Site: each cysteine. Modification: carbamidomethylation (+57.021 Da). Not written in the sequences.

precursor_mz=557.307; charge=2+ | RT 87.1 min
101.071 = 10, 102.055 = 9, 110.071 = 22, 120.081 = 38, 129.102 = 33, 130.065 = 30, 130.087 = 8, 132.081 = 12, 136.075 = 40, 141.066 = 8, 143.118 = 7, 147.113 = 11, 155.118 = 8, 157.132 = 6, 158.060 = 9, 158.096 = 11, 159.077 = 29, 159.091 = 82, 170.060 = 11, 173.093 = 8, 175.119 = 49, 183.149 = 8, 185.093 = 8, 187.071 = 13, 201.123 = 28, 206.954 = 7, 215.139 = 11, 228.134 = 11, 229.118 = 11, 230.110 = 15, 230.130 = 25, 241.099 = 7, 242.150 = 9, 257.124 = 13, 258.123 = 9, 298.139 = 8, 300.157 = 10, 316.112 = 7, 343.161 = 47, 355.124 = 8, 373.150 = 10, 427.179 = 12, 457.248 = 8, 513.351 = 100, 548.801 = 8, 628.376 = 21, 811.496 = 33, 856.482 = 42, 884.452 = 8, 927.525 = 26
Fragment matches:
* 513.351 = y4
* 159.091 = imm. W
* 175.119 = y1
* 856.482 = y7
* 927.525 = y8
* 230.130 = a2
* 628.376 = y5
* 373.150 = b3
* 300.157 = internal ADL
* 258.123 = b2
Call: WADLDPLKR, 99%
Chemical formula: C51H80N14O14
Order taken from the database: P6-K8

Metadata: The proteins had been digested by trypsin. Instrument = Q Exactive HF; fragmentation = HCD.